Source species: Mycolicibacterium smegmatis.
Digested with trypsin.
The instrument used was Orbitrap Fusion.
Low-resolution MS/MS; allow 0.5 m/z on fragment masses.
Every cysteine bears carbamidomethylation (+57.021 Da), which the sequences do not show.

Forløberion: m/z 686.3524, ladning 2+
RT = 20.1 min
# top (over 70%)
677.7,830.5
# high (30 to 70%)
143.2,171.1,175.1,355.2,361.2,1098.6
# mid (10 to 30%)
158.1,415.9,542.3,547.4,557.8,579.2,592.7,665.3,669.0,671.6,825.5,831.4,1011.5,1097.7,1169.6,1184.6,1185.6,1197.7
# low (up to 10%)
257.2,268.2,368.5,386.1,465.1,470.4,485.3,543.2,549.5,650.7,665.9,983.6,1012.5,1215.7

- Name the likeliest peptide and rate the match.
  AVSGARPGEGESVR (very high, 99%)

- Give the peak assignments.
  [(830.5, "y8"), (677.7, "parent-H2O^2"), (175.1, "y1"), (361.2, "y3"), (143.2, "a2"), (171.1, "b2"), (1098.6, "b12"), (831.4, "y8 M+1"), (1011.5, "b11"), (1169.6, "a13"), (542.3, "b6"), (1184.6, "y12-NH3"), (547.4, "y5"), (1097.7, "y11-NH3"), (1197.7, "b13"), (1185.6, "y12-NH3 M+1"), (825.5, "b9"), (158.1, "y1-NH3"), (557.8, "y11^2"), (415.9, "y8^2"), (1012.5, "b11 M+1"), (257.2, "y2-NH3"), (386.1, "b5"), (543.2, "b6 M+1"), (650.7, "y13^2")]